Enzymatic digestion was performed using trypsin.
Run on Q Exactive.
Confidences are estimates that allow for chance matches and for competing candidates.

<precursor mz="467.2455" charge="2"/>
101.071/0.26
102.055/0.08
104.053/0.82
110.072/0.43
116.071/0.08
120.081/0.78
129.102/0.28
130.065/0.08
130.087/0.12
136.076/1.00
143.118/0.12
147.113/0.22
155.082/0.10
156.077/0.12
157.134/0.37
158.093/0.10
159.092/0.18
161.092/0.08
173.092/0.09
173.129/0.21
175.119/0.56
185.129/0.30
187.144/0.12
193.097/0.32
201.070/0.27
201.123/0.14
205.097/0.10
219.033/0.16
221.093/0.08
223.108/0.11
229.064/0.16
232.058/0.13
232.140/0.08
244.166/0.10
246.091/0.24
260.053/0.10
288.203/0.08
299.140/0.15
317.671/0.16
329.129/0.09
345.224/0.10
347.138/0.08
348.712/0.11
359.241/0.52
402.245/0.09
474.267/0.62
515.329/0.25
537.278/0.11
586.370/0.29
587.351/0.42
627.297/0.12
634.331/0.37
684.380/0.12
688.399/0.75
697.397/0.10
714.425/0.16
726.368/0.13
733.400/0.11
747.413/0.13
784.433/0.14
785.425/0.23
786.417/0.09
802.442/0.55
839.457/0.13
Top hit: MNTLDAIR
P(correct): 50%
Other candidates: MNTLDALR [50%]
The I/L forms fit the peaks equally well.
Measured neutral mass: 932.476 Da
Labelled peaks (best match):
* 104.053 = immonium M
* 158.093 = y1-NH3
* 175.119 = y1
* 229.064 = b2-NH3
* 246.091 = b2
* 288.203 = y2
* 329.129 = b3-H2O
* 347.138 = b3
* 359.241 = y3
* 474.267 = y4
* 587.351 = y5
* 688.399 = y6
* 784.433 = y7-H2O
* 802.442 = y7